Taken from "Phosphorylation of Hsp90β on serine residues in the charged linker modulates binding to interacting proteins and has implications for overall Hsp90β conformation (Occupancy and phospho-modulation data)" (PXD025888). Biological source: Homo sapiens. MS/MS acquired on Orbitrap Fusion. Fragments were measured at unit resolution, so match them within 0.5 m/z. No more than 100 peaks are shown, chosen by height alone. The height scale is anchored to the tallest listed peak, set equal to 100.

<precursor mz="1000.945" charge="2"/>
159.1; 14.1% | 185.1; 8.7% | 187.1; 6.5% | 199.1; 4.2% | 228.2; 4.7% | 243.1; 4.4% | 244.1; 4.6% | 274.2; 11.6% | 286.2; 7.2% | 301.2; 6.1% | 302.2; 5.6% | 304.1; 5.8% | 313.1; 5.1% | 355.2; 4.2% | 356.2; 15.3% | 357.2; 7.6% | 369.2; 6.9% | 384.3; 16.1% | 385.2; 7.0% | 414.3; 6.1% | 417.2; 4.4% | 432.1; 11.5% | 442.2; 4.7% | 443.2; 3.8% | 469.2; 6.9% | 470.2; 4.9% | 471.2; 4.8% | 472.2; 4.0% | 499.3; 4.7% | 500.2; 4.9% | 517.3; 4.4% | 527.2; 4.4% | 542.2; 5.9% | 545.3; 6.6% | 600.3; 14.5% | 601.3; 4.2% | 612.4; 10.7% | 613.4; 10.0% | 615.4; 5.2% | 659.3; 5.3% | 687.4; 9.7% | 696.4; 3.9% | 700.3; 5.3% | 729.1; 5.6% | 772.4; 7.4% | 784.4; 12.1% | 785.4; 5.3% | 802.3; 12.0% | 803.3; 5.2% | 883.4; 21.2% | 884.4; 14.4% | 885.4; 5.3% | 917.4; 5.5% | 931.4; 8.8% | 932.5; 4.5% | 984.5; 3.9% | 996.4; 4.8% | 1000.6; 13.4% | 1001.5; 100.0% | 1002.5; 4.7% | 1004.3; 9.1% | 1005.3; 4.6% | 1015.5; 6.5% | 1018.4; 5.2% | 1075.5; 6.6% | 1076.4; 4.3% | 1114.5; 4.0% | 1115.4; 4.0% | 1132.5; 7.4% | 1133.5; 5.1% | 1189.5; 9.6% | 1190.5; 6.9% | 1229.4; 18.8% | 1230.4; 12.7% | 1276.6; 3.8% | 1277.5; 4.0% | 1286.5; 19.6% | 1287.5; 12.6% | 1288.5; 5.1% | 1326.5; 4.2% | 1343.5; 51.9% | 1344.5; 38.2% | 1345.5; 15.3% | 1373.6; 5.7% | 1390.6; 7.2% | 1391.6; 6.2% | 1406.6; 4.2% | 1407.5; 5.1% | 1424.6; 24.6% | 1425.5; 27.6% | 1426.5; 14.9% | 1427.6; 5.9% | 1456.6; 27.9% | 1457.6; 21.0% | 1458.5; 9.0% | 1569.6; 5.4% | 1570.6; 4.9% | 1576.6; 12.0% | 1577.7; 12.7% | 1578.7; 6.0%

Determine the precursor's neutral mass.
1999.875 Da, obtained as 2 × (m/z − 1.00728).

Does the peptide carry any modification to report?
Yes, specifically a heavy SILAC label on R20.

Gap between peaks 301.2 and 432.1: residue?
The gap is 130.9, which matches methionine (M), residue mass 131.0.

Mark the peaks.
1343.5 (y13), 1344.5 (y13 13C), 1456.6 (y14), 1457.6 (y14 13C), 1286.5 (y12), 1229.4 (y11), 384.3 (y3), 600.3 (y5), 1230.4 (y11 13C), 1287.5 (y12 13C), 802.3 (y7), 432.1 (b5), 1004.3 (y9), 185.1 (y1), 772.4 (b9), 1132.5 (y10), 545.3 (b6), 301.2 (b4), 1373.6 (a15), 917.4 (y8), 1569.6 (y15), 803.3 (y7 13C), 615.4 (y11 2+), 1133.5 (y10 13C), 313.1 (y2), 1570.6 (y15 13C), 499.3 (y4), 244.1 (b3), 1005.3 (y9 13C), 527.2 (b6-H2O), 517.3 (a6), 601.3 (y5 13C), 1326.5 (y13-NH3), 1114.5 (y10-H2O)

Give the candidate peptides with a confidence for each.
GADGMILGGPQSDSDTDAQR[Label:13C(6)15N(4)], firm, 99%